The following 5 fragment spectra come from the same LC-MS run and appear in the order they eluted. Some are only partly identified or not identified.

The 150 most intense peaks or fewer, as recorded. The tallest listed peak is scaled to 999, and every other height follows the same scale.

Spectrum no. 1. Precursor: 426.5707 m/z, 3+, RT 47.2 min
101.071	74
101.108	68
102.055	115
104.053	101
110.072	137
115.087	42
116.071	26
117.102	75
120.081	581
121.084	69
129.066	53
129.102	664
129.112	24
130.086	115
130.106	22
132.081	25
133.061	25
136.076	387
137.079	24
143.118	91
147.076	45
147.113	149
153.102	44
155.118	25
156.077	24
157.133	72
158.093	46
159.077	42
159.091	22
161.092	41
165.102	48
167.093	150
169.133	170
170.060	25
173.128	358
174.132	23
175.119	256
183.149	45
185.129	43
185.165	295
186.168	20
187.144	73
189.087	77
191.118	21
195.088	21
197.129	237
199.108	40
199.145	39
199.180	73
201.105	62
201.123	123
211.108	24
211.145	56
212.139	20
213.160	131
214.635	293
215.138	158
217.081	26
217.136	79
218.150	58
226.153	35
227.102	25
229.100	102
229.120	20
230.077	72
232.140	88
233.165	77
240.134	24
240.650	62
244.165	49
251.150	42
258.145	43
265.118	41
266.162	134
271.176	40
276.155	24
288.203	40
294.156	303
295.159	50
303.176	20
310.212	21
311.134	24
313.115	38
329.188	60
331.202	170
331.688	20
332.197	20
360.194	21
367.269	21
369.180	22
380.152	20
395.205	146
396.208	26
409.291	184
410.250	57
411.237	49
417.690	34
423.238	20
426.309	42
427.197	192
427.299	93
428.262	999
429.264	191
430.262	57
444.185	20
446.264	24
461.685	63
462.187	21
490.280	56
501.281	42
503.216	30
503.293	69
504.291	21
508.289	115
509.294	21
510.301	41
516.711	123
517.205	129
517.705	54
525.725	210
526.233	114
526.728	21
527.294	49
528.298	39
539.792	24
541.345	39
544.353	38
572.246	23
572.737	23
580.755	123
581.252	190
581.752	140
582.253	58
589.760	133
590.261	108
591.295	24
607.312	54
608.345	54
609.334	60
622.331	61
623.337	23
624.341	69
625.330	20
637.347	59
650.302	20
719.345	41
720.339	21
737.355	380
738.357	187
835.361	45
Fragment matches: y4 = 428.26; b6 = 737.36; b2 = 294.16; y4^2 = 214.64; y1 = 175.12; y4+i = 429.26; b6+i = 738.36; y4^2+i = 215.14; a1 = 167.09; b3 = 395.21; Imm-H = 110.07; a2 = 266.16; b4 = 508.29; y2 = 232.14; b5 = 622.33; y4-H2O = 410.25; b4-H2O = 490.28; b2+i = 295.16; y4-NH3 = 411.24; y1-NH3 = 158.09; b6-H2O = 719.35; y5^2 = 271.18; y5 = 541.35; b3+i = 396.21; Imm-R = 129.11; b5+i = 623.34; b6^2 = 369.18; int LPV = 310.21; b4+i = 509.29
Suggested sequence: H(cam)VTINDLPVGR (0.55); or (cam)-HVTINDLPVGR (0.20)

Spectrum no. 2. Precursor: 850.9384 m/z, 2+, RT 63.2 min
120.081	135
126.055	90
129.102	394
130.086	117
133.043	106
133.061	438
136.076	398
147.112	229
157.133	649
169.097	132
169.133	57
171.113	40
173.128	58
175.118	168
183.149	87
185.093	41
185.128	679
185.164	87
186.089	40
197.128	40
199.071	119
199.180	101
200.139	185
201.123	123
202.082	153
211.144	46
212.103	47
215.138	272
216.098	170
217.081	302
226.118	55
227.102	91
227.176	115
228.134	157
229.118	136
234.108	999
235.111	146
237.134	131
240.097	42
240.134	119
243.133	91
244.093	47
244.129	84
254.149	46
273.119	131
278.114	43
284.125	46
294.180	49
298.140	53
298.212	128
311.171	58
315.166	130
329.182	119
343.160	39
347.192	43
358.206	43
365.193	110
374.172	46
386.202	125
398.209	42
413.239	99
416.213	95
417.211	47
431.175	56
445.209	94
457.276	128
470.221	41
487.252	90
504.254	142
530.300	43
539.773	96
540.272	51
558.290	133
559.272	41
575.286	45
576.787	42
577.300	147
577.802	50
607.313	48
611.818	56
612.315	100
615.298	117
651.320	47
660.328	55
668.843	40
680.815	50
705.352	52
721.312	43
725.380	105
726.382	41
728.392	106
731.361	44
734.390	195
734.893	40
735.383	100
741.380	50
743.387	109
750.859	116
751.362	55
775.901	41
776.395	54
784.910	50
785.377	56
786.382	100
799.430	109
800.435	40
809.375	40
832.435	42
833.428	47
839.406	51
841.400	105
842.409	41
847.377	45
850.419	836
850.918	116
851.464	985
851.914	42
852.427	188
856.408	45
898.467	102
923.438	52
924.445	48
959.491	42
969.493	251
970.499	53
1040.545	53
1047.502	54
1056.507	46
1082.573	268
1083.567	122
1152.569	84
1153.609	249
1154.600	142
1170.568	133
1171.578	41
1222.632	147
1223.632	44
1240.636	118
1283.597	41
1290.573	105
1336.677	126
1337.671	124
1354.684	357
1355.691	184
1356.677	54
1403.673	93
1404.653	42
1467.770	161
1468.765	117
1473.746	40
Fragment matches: none
Suggested sequence: none found

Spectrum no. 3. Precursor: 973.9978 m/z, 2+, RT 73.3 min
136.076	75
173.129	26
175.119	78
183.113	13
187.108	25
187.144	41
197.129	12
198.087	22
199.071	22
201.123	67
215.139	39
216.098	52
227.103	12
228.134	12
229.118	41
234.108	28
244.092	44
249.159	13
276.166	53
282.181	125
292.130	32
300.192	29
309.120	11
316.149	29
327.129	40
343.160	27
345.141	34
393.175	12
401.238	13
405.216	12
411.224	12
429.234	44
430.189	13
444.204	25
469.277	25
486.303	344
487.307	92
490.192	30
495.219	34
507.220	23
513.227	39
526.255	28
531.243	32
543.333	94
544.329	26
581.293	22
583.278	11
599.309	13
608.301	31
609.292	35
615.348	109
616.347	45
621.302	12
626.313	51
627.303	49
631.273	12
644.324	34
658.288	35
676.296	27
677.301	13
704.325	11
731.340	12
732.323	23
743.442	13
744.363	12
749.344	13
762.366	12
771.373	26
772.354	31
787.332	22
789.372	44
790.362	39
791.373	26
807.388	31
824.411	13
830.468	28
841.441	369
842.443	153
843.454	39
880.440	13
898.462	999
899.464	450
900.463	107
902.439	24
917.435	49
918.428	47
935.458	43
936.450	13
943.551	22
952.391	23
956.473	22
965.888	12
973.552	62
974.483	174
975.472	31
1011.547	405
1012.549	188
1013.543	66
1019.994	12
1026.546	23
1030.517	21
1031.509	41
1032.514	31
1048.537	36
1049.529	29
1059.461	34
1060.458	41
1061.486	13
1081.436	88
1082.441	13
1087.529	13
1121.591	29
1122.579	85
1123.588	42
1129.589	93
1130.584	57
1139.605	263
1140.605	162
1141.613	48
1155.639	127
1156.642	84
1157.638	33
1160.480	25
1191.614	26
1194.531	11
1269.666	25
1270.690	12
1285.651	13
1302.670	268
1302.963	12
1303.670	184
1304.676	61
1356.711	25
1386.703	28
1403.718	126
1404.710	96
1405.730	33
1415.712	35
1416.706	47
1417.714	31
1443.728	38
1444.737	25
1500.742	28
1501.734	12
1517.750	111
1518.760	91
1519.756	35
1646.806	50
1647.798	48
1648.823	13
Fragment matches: y8 = 898.46; y8+i = 899.46; y9 = 1011.55; y7 = 841.44; y4 = 486.30; y11 = 1302.67; y10 = 1139.61; y9+i = 1012.55; y11+i = 1303.67; y10+i = 1140.61; y7+i = 842.44; y12 = 1403.72; b3-H2O = 282.18; y13 = 1517.75; y5 = 615.35; y8+2i = 900.46; y12+i = 1404.71; y4+i = 487.31; y13+i = 1518.76; y10-NH3 = 1122.58; y1 = 175.12; Imm-Y = 136.08; b2 = 201.12; y9+2i = 1013.54; y11+2i = 1304.68; y2 = 276.17; int NT = 216.10; b6-H2O = 626.31; y14 = 1646.81; b6-NH3 = 627.30; b8-H2O = 917.44; y10+2i = 1141.61; y14+i = 1647.80; y5+i = 616.35; b7-H2O = 789.37; b4 = 429.23; int EN = 244.09; y10-NH3+i = 1123.59; b9-NH3 = 1031.51; int VE = 229.12; int LT-CO = 187.14; int ENT-H2O = 327.13; b7-NH3 = 790.36; y7+2i = 843.45; int LT = 215.14; b9 = 1048.54; y13+2i = 1519.76; int ENT = 345.14; b6 = 644.32; int YQ = 292.13; b9-NH3+i = 1032.51; b7 = 807.39; y10-H2O = 1121.59; int SVE = 316.15; b3 = 300.19; y13-NH3 = 1500.74; b5-NH3 = 526.26; int VEN = 343.16; a2 = 173.13; int SV = 187.11; y4-NH3 = 469.28; int NTYQ = 507.22; int NT-H2O = 198.09; b9-H2O = 1030.52; y7-NH3 = 824.41; a4 = 401.24; b2-H2O = 183.11; y11-NH3 = 1285.65; y13-NH3+i = 1501.73; int YQL = 405.22; int LT-H2O = 197.13; b4-H2O = 411.22; int TYQ = 393.18; int PE = 227.10
Suggested sequence: LSVENTYQLGPEEPLTR selected as M+1 (0.90)
Formula: C85H136N22O30
Explained intensity: 74%

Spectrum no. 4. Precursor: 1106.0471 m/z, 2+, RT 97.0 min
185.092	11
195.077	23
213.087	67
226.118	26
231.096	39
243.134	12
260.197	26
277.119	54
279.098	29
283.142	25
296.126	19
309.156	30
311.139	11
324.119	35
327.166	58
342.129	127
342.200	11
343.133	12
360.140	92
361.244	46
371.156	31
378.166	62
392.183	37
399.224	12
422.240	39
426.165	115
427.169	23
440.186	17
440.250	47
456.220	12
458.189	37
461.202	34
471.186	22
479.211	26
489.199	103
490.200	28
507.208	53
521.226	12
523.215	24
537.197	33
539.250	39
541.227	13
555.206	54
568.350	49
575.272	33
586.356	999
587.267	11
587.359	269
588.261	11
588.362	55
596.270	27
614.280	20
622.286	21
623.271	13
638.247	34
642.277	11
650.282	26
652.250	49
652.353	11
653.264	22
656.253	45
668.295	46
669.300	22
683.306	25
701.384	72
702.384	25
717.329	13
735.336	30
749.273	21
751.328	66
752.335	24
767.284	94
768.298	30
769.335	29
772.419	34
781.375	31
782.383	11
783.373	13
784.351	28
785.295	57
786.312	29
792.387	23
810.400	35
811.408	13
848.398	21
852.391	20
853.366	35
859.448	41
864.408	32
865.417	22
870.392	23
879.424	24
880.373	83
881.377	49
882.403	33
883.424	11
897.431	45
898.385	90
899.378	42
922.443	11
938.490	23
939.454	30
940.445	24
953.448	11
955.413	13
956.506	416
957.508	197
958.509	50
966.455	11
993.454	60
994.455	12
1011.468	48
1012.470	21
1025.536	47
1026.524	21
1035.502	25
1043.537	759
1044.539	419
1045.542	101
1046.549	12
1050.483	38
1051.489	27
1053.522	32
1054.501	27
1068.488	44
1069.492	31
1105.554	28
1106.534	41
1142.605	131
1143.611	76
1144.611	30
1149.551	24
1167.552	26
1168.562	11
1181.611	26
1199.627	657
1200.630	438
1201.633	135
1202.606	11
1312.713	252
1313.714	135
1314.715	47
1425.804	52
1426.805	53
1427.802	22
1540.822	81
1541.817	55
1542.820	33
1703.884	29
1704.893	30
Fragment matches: y5 = 586.36; y10 = 1043.54; y12 = 1199.63; y12+i = 1200.63; y10+i = 1044.54; y9 = 956.51; y5+i = 587.36; y13 = 1312.71; y9+i = 957.51; y12+2i = 1201.63; y13+i = 1313.71; y11 = 1142.61; b3-H2O = 342.13; int FYD = 426.17; b4-H2O = 489.20; y10+2i = 1045.54; b6-H2O = 767.28; b3 = 360.14; b7 = 898.39; b7-H2O = 880.37; y15 = 1540.82; y11+i = 1143.61; y6 = 701.38; b2-H2O = 213.09; int TEF = 378.17; b8-H2O = 993.45; int PQT = 327.17; b6 = 785.30; y15+i = 1541.82; y5+2i = 588.36; int EF = 277.12; int EFYD = 555.21; y14+i = 1426.81; b4 = 507.21; y14 = 1425.80; y9+2i = 958.51; b7-H2O+i = 881.38; y5-H2O = 568.35; b8 = 1011.47; y13+2i = 1314.72; y10-H2O = 1025.54; int PQTI = 440.25; y3 = 361.24; b9 = 1068.49; y8 = 859.45; int FYDL = 539.25; b2 = 231.10; b9-H2O = 1050.48; int YDL = 392.18; y7 = 772.42; y15+2i = 1542.82; int PSAD = 371.16; b9+i = 1069.49; int PQT-H2O = 309.16; y16+i = 1704.89; y11+2i = 1144.61; y16 = 1703.88; int YD = 279.10; parent^2 = 1105.55; b4-H2O+i = 490.20; b9-H2O+i = 1051.49; int PSADPQ = 596.27; b10 = 1167.55; y2 = 260.20; int PQ = 226.12; a4 = 479.21; y12-H2O = 1181.61; y6+i = 702.38; int FY-CO = 283.14; b10-H2O = 1149.55; int FYD+i = 427.17; y9-H2O = 938.49; a7 = 870.39; y14+2i = 1427.80; b8+i = 1012.47; int TEFY = 541.23; int DLLG = 399.22; y10+3i = 1046.55; b8-H2O+i = 994.46; b3-H2O+i = 343.13; int FY = 311.14; int SP = 185.09; int DLL = 342.20; b10+i = 1168.56
Suggested sequence: ETEFYDLLGVSPSADPQTIK selected as M+1 (0.99)
Formula: C99H152N22O35
Explained intensity: 83%
From protein: Chaperone protein DnaJ subfamily A (GL50803_009808, A8BQU9)

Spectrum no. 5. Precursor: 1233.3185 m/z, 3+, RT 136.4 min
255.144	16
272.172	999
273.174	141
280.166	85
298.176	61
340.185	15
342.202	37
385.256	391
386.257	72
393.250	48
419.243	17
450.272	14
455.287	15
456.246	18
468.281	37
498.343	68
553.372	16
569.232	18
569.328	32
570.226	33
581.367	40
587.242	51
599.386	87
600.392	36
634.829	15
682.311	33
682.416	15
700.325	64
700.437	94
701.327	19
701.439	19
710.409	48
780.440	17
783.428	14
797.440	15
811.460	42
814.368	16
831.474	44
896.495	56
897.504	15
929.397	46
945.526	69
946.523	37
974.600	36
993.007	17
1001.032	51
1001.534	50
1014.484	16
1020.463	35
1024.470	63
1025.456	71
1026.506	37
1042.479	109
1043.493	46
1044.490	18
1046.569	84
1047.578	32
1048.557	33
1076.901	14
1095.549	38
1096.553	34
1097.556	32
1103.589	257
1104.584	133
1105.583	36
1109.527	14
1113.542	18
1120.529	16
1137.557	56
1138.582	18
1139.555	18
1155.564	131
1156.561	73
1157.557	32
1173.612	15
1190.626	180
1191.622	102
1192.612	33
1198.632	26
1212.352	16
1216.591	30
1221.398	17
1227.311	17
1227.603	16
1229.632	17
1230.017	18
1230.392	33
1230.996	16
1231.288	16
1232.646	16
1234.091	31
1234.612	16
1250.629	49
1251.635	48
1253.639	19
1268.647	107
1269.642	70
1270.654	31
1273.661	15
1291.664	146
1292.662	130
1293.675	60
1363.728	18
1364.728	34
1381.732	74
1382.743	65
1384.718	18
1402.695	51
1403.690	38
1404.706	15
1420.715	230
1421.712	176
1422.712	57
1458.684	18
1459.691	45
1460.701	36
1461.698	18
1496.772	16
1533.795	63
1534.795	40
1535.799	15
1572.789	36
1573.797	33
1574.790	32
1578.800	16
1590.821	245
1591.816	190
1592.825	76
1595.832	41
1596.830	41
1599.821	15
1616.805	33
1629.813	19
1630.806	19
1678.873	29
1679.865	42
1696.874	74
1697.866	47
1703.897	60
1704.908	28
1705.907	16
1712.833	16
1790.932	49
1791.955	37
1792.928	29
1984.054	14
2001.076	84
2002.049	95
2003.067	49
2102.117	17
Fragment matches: y2 = 272.17; y3 = 385.26; y10 = 1103.59; y15 = 1590.82; y13 = 1420.72; y15+i = 1591.82; y11 = 1190.63; y13+i = 1421.71; y12 = 1291.66; y2+i = 273.17; y10+i = 1104.58; b12 = 1155.56; y12+i = 1292.66; b11 = 1042.48; b13 = 1268.65; y11+i = 1191.62; y6 = 700.44; y5 = 599.39; int VTP-H2O = 280.17; y19 = 2001.08; y9 = 1046.57; y15+2i = 1592.83; b14 = 1381.73; b17 = 1696.87; b12+i = 1156.56; y3+i = 386.26; b11-NH3 = 1025.46; b13+i = 1269.64; y8 = 945.53; y4 = 498.34; b14+i = 1382.74; b8 = 700.33; b11-H2O = 1024.47; y14 = 1533.80; int VTP = 298.18; y12+2i = 1293.68; y16 = 1703.90; y13+2i = 1422.71; b12-H2O = 1137.56; b7 = 587.24; y19^2 = 1001.03; y13-H2O = 1402.70; y19^2+i = 1001.53; y17 = 1790.93; b13-H2O = 1250.63; b13-H2O+i = 1251.64; b17+i = 1697.87; b10 = 929.40; y7 = 831.47; b17-NH3 = 1679.87; b16 = 1595.83; b16+i = 1596.83; y14+i = 1534.80; int PLSLGI = 581.37; y13-H2O+i = 1403.69; int PLSLG = 468.28; int DIL = 342.20; y8+i = 946.52; y10+2i = 1105.58; y15-H2O = 1572.79; y5+i = 600.39; b14-H2O+i = 1364.73; y15-H2O+i = 1573.80; b8-H2O = 682.31; b12+2i = 1157.56; y9+i = 1047.58; y15-H2O+2i = 1574.79; b13+2i = 1270.65; b17-H2O = 1678.87; y16+i = 1704.91; b8+i = 701.33; y6+i = 701.44; int INDI = 456.25; b7-H2O = 569.23; b14-H2O = 1363.73; y20 = 2102.12; parent-NH3^3 = 1227.31; y2-NH3 = 255.14; a11 = 1014.48; b16-NH3 = 1578.80; y16+2i = 1705.91; b9 = 814.37; b15 = 1496.77; y14+2i = 1535.80; y6-H2O = 682.42; y12-H2O = 1273.66; int DILL = 455.29; y19-NH3 = 1984.05
Suggested sequence: DQAGSGAINDILLLDVTPLSLGIETSGTNMTTLIPR selected as M+1 (0.99)
Formula: C159H270N42O56S
Explained intensity: 81%
From protein: Cytosolic heat shock protein 70 (GL50803_0088765, A8BCR6)

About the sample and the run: The sample material stems from Giardia lamblia ATCC 50803. Proteomic comparison of two UV-mutagenesis-derived, in vitro selected metronidazole-resistant Giardia intestinalis lines (M1, M2) and a spontaneous sensitive revertant (M1NR) with their parental line WB-C6, to find changes underlying metronidazole resistance. Four replicates per line were grown without metronidazole; M1 was also grown with 20 µM metronidazole. The sample: material: trophozoite cells; medium: TYI-S-33; strain: WB-C6; genotype: parental, metronidazole sensitive. The protein sample was treated with trypsin for digestion. How were the spectra acquired? On Q Exactive Plus, using HCD.